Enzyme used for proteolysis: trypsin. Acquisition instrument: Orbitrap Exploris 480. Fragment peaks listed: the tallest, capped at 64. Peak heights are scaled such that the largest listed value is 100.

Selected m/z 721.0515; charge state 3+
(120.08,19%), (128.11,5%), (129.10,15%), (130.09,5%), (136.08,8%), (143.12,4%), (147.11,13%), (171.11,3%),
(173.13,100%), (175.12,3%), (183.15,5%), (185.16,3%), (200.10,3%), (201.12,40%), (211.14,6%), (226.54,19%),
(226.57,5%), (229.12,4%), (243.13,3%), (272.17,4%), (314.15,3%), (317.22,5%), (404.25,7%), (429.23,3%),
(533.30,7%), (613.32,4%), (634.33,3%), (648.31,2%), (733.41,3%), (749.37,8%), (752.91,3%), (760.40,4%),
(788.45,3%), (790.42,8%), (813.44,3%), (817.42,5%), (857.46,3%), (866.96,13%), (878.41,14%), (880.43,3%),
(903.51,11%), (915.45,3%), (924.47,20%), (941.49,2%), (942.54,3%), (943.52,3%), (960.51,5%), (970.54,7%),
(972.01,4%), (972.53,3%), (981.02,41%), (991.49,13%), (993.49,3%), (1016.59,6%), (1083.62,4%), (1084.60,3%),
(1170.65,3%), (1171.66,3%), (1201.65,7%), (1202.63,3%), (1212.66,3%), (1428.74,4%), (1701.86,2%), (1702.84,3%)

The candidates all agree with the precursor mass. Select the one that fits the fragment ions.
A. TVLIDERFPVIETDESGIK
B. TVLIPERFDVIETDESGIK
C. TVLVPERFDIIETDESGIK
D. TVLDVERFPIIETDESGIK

Best fit: D
Matched ions (b and y): 12 for A, 12 for B, 13 for C and 19 for D.

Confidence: 99%
Peak assignments: 120.08: F immonium; 129.10: y1-18; 130.09: y1-17; 143.12: internal-GI-28; 147.11: y1; 171.11: internal-GI; 173.13: a2; 183.15: internal-PI-28; 201.12: b2; 211.14: internal-PI; 229.12: internal-LD; 243.13: internal-IE; 317.22: y3; 404.25: y4; 429.23: b4; 533.30: y5; 648.31: y6; 749.37: y7; 752.91: y13^2; 813.44: b7; 817.42: y14^2; 866.96: y15^2; 878.41: y8; 915.45: y16-18^2; 924.47: y16^2; 960.51: b8; 972.01: y17-18^2; 981.02: y17^2; 991.49: y9; 1170.65: b10; 1171.66: b10 13C; 1201.65: y11